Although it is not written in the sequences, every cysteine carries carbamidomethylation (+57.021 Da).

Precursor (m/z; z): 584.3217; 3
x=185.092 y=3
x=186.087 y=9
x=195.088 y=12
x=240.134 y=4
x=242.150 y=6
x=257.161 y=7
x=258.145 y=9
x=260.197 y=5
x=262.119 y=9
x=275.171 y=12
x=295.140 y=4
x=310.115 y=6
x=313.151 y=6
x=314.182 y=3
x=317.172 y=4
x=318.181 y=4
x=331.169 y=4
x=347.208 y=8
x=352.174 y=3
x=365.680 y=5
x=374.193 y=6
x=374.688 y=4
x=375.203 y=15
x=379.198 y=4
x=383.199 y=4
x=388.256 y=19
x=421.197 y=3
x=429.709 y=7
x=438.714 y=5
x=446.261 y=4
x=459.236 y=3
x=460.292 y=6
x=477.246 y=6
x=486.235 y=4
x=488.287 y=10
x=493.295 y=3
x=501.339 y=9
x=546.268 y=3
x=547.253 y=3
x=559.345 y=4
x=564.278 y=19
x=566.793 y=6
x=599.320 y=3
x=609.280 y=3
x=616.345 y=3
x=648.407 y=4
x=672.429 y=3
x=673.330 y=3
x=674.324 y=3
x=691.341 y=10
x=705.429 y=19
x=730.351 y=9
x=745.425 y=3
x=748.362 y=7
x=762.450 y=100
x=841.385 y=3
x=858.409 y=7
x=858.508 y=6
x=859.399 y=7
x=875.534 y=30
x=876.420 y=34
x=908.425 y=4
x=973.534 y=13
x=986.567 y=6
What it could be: {"GQKYSPSQIGGFILQK": "high, 99%"}
Monoisotopic mass: 1749.9414 Da | Intensity explained: 75% | Bonds covered: 13 of 15 | Protein match: Iron-sulfur cluster biogenesis chaperone, mitochondrial (CTHT_0033740, G0S5V3) | Residues: 146-161 | Species: Chaetomium thermophilum | Order taken from the database: G1-Q2, Q15-K16
Identified fragments: {"185.092": "internal SP", "186.087": "b2", "242.150": "internal QI", "257.161": "y2-H2O", "258.145": "y2-NH3", "262.119": "internal GGF", "275.171": "y2", "295.140": "internal PSQ-H2O", "313.151": "internal PSQ", "314.182": "b3", "318.181": "internal GFI", "331.169": "b6++", "365.680": "b7-H2O++", "374.688": "b7++", "375.203": "internal IGGF", "379.198": "internal KYS", "388.256": "y3", "429.709": "b8-H2O++", "438.714": "b8++", "459.236": "b4-H2O", "477.246": "b4", "501.339": "y4", "546.268": "b5-H2O", "547.253": "b5-NH3", "564.278": "b5", "648.407": "y5", "705.429": "y6", "730.351": "b7-H2O", "745.425": "y7-NH3", "748.362": "b7", "762.450": "y7", "858.409": "b8-H2O", "858.508": "y8-NH3", "859.399": "b8-NH3", "875.534": "y8", "876.420": "b8", "986.567": "y9-NH3"}
Looks chimeric with: GHDWIIGEIK, 2+, precursor 584.31. Ions: b2 195.088, y2 260.197, b3 310.115, y4 446.261, y5 559.345, b5 609.280, y6 672.429, b8 908.425, y8 973.534

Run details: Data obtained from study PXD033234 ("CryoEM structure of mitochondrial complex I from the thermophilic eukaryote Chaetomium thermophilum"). Taxonomy: Thermochaetoides thermophila. Sample conditions: material: purified mitochondrial complex I. Proteins were proteolysed with trypsin. Run on Orbitrap Fusion Lumos, fragmented with HCD.